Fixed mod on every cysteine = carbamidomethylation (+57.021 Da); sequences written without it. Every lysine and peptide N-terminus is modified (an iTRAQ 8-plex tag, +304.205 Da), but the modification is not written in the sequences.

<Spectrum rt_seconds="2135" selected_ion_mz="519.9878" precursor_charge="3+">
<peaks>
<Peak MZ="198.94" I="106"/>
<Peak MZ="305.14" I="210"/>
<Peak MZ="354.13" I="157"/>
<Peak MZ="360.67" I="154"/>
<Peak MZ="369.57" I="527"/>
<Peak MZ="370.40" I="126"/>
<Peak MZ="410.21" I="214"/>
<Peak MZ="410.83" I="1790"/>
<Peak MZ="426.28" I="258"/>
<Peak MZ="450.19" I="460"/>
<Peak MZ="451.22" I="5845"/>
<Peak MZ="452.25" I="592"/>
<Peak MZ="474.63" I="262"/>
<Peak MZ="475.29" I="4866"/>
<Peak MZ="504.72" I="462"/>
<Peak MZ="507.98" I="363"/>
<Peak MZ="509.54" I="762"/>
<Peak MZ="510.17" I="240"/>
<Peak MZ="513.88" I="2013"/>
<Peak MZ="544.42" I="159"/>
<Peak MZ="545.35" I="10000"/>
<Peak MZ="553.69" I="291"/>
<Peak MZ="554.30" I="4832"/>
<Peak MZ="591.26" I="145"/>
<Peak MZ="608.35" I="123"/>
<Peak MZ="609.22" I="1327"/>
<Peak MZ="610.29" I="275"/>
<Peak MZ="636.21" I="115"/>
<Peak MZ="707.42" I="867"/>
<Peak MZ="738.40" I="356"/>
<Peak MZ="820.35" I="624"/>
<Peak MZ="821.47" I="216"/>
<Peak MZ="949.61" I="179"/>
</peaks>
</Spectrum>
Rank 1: FLAAIESAK, probability 99%
Modified residues: only the fixed ones; Precursor error: +1.8 ppm; Matched intensity: 50%; Bond coverage: 5 of 8; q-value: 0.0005; From protein: Small ribosomal subunit protein uS15m (MRPS28, P21771); Location: 101-109; Organism: Saccharomyces cerevisiae; Precursor neutral mass: 1556.942 Da
Ion assignments:
305.14 y3(2+)
369.57 y4(2+)
410.83 b5(2+)
426.28 y5(2+)
451.22 y1
475.29 b6(2+)
513.88 p-H2O(3+)
553.69 y8(2+)
609.22 y3
610.29 y3 13C
707.42 b4
738.40 y4
820.35 b5
821.47 b5 13C
949.61 b6

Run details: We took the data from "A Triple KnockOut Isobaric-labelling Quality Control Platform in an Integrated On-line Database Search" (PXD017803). The biological source of the sample is Saccharomyces cerevisiae. Peptides were produced with trypsin as the protease. Fragmentation technique: CID. Fragment masses are of low resolution, good to about 0.5 m/z.